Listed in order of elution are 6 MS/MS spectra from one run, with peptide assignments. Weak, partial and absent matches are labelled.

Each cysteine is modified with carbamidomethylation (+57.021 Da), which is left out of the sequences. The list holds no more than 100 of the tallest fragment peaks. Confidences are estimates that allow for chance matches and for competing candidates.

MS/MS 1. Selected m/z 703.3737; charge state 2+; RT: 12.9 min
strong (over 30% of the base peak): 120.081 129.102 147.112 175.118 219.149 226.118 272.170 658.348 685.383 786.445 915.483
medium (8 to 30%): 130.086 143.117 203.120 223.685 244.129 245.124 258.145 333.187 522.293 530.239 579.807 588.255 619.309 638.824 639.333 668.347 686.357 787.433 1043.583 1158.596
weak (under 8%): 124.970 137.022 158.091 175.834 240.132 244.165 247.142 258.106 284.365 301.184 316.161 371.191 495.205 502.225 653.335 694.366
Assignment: VFDKEKPREEK isolated at M+1
Certainty: 99%
Share of listed intensity explained: 54%
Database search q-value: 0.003
Species: Mus musculus
Neutral mass: 1404.733 Da (M+1 peak)
Assigned peaks: 147.112 is y1 +K, 658.348 is y5, 786.445 is y6 +K, 915.483 is y7 +E, 1043.583 is y8 +K, 522.293 is y8++, 1158.596 is y9 +D, 579.807 is y9++, 653.335 is y10++ +F, 247.142 is b2 +VF, 619.309 is b5 +DKE, 129.102 is y1-H2O, 130.086 is y1-NH3, 258.145 is y2-H2O, 219.149 is a2, 694.366 is parent-NH3++, 244.129 is internal DK, 120.081 is imm F

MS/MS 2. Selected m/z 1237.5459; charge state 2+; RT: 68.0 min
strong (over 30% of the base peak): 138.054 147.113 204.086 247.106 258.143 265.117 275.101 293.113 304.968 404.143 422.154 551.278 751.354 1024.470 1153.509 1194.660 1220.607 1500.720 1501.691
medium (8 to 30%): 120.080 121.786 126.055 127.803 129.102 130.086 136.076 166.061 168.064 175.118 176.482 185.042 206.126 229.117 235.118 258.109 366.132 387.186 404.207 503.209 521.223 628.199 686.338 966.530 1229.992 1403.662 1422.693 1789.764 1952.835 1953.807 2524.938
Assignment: EYEVYDSSPHLECLAEFQEK isolated at M+1
Certainty: 99%
Share of listed intensity explained: 61%
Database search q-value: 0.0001
Species: Mus musculus
Neutral mass: 2473.077 Da (M+1 peak)
Assigned peaks: 147.113 is y1 +K, 404.207 is y3 +QE, 551.278 is y4 +F, 751.354 is y6 +AE, 1024.470 is y8 +CL, 1153.509 is y9 +E, 1403.662 is y11 +HL, 1500.720 is y12 +P, 1789.764 is y15 +DSS, 1952.835 is y16 +Y, 293.113 is b2 +EY, 422.154 is b3 +E, 521.223 is b4 +V, 129.102 is y1-H2O, 130.086 is y1-NH3, 258.143 is y2-H2O, 387.186 is y3-NH3, 275.101 is b2-H2O, 404.143 is b3-H2O, 503.209 is b4-H2O, 265.117 is a2, 229.117 is internal EV, 235.118 is internal PH, 258.109 is internal QE, 120.080 is imm F, 136.076 is imm Y

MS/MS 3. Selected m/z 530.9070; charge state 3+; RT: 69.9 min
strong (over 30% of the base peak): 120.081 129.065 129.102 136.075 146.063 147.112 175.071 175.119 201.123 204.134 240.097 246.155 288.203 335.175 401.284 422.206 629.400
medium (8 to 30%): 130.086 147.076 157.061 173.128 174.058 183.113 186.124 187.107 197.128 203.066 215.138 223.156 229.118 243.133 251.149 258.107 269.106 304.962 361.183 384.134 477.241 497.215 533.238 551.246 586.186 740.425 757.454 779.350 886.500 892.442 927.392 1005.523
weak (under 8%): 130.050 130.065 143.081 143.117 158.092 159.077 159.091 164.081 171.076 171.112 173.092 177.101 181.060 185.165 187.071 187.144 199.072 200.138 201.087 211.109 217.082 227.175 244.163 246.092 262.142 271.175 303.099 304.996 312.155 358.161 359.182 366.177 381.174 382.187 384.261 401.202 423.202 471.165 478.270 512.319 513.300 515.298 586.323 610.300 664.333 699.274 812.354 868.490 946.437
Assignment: N(deam)SDMHLLDLESMGK
Certainty: 98%
Share of listed intensity explained: 32%
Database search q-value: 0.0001
Species: Mus musculus
Neutral mass: 1589.699 Da
Assigned peaks: 147.112 is y1 +K, 204.134 is y2 +G, 335.175 is y3 +M, 422.206 is y4 +S, 551.246 is y5 +E, 664.333 is y6 +L, 779.350 is y7 +D, 892.442 is y8 +L, 1005.523 is y9 +L, 203.066 is b2 +N(deam)S, 586.186 is b5 +DMH, 699.274 is b6 +L, 812.354 is b7 +L, 927.392 is b8 +D, 129.102 is y1-H2O, 130.086 is y1-NH3, 186.124 is y2-H2O, 187.107 is y2-NH3, 533.238 is y5-H2O, 381.174 is y7-H2O++, 175.071 is a2, 358.161 is internal DLE, 382.187 is internal MHL, 384.134 is internal DMH, 471.165 is internal SDMH, 497.215 is internal DMHL

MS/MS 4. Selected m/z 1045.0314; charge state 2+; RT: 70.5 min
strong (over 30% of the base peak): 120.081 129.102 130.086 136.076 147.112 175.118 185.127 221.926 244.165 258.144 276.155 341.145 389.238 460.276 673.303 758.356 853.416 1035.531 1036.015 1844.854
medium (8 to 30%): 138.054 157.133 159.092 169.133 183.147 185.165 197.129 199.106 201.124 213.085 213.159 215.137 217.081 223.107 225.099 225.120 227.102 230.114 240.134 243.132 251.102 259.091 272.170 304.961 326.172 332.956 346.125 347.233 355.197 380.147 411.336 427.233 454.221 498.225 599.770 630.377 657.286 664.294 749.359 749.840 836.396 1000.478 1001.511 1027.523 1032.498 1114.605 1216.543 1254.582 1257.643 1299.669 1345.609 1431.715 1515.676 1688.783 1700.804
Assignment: QQDREPVFSEELGLAIEK isolated at M+1
Certainty: 99%
Share of listed intensity explained: 58%
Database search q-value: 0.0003
Species: Mus musculus
Neutral mass: 2088.048 Da (M+1 peak)
Assigned peaks: 147.112 is y1 +K, 276.155 is y2 +E, 389.238 is y3 +I, 460.276 is y4 +A, 630.377 is y6 +GL, 657.286 is b5, 853.416 is b7 +PV, 1000.478 is b8 +F, 1216.543 is b10 +SE, 1345.609 is b11 +E, 673.303 is b11++, 758.356 is b13++ +LG, 129.102 is y1-H2O, 130.086 is y1-NH3, 258.144 is y2-H2O, 836.396 is b7-NH3, 599.770 is b10-H2O++, 664.294 is b11-H2O++, 749.359 is b13-H2O++, 749.840 is b13-NH3++, 1035.531 is parent-H2O++, 1036.015 is parent-NH3++, 157.133 is internal LA-CO, 169.133 is internal PV-CO, 185.127 is internal LA, 197.129 is internal PV, 199.106 is internal EP-CO, 215.137 is internal EL-CO, 217.081 is internal SE, 225.120 is internal EL-H2O, 227.102 is internal EP, 243.132 is internal EL, 259.091 is internal EE, 326.172 is internal EPV, 346.125 is internal SEE, 498.225 is internal DREP, 120.081 is imm F

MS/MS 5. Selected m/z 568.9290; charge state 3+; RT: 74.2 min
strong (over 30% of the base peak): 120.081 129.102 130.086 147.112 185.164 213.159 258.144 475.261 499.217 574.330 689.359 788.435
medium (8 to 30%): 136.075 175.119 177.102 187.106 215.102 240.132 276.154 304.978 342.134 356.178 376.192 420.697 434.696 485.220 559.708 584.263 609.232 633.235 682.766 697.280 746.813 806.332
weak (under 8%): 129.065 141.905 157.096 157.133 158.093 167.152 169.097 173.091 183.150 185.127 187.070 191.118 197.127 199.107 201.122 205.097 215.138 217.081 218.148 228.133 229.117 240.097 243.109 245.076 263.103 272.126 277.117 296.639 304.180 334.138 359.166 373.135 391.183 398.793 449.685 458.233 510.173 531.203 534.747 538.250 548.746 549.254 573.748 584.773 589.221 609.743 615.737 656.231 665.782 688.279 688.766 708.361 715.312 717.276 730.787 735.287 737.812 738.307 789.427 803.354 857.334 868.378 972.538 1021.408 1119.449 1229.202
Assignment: VLVGANFEEVAFDEK with a calcium ion in place of two protons (+37.947 Da) (unlocalised)
Certainty: 90%
Species: Mus musculus
Neutral mass: 1703.765 Da
Assigned peaks: 147.112 is y1 +K, 276.154 is y2 +E, 391.183 is y3 +D, 538.250 is y4 +F, 708.361 is y6 +VA, 697.280 is y12++, 746.813 is y13++ +V, 803.354 is y14++ +L, 213.159 is b2 +VL, 868.378 is b8, 129.102 is y1-H2O, 130.086 is y1-NH3, 258.144 is y2-H2O, 688.279 is y12-H2O++, 688.766 is y12-NH3++, 737.812 is y13-H2O++, 738.307 is y13-NH3++, 185.164 is a2, 228.133 is internal VGA, 243.109 is internal GAN, 334.138 is internal AFD, 120.081 is imm F

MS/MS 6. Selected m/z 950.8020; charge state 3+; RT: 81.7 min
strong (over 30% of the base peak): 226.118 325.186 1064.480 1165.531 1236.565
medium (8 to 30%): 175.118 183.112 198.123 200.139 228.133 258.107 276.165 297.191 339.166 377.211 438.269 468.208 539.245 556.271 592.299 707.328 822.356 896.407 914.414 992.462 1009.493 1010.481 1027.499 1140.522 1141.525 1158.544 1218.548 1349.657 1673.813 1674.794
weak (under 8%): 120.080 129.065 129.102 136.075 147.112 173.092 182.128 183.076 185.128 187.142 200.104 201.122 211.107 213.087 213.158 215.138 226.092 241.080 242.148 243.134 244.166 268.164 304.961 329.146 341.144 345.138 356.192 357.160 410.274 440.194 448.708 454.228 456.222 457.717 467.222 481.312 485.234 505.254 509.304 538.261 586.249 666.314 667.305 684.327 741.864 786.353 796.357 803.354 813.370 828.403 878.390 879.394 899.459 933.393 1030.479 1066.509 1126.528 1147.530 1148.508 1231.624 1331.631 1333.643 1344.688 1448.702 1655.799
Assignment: QVQEAQETLMP(ox)QVLATLEDDSQTTR isolated at M+3
Certainty: 65%
Alternative assignments: QVQEAQETLM(ox)PQVLATLEDDSQTTR isolated at M+3 (25%)
Species: Mus musculus
Neutral mass: 2849.384 Da (M+3 peak)
Assigned peaks (top candidate): 175.118 is y1 +R, 276.165 is y2 +T, 377.211 is y3 +T, 592.299 is y5 +SQ, 707.328 is y6 +D, 822.356 is y7 +D, 1064.480 is y9 +LE, 1165.531 is y10 +T, 1236.565 is y11 +A, 1349.657 is y12 +L, 1448.702 is y13 +V, 228.133 is b2 +QV, 356.192 is b3 +Q, 485.234 is b4 +E, 556.271 is b5 +A, 684.327 is b6 +Q, 813.370 is b7 +E, 914.414 is b8 +T, 1027.499 is b9 +L, 1158.544 is b10 +M, 933.393 is y8-H2O, 1147.530 is y10-H2O, 1148.508 is y10-NH3, 1218.548 is y11-H2O, 1331.631 is y12-H2O, 211.107 is b2-NH3, 339.166 is b3-NH3, 467.222 is b4-H2O, 468.208 is b4-NH3, 538.261 is b5-H2O, 539.245 is b5-NH3, 666.314 is b6-H2O, 667.305 is b6-NH3, 896.407 is b8-H2O, 1009.493 is b9-H2O, 1010.481 is b9-NH3, 1140.522 is b10-H2O, 1141.525 is b10-NH3, 200.139 is a2, 173.092 is internal AT, 185.128 is internal LA, 187.142 is internal TL-CO, 200.104 is internal AQ, 213.158 is internal VL, 215.138 is internal TL, 243.134 is internal LE, 258.107 is internal QE, 329.146 is internal QEA

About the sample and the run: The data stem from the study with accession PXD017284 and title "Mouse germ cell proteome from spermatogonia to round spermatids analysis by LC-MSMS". The analysed material came from Mus musculus. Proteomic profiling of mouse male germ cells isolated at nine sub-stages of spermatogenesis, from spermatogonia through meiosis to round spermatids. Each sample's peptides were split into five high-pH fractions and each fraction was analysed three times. The sample: material: male germ cells; fraction: fraction 1. Digested with trypsin. Fragmentation by HCD; spectra measured on Q Exactive HF.